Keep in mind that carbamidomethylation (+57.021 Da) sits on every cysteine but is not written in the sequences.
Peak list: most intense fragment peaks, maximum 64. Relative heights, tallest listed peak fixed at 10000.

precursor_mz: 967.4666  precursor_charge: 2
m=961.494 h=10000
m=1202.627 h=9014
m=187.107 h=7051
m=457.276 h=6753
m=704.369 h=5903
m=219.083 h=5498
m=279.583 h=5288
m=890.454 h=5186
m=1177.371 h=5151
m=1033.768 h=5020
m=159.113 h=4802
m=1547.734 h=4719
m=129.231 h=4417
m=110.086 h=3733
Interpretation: SVAEDTELQAWWTEIR (confidence 0.90)
Precursor mass error: -1.6 ppm
Matched intensity: 57%
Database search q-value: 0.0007
Neutral mass: 1932.919 Da
Fragment assignments:
ion	m/z
y(5)+	704.369
y(6)+	890.454
y(7)+	961.494
y(9)+	1202.627
y(12)+	1547.734
b(2)+	187.107
a(2)+	159.113

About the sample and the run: The material is from Physcomitrium patens. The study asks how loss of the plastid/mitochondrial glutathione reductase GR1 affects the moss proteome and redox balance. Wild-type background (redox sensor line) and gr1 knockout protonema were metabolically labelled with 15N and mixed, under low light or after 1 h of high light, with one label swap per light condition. 15N metabolic labelling of protonema, mill homogenisation, SDS extraction, FASP tryptic digestion; nanoLC C18 50 cm gradient on Q Exactive Plus, positive mode, top-12 HCD data-dependent acquisition. Cleaved with trypsin. The method of fragmentation was HCD.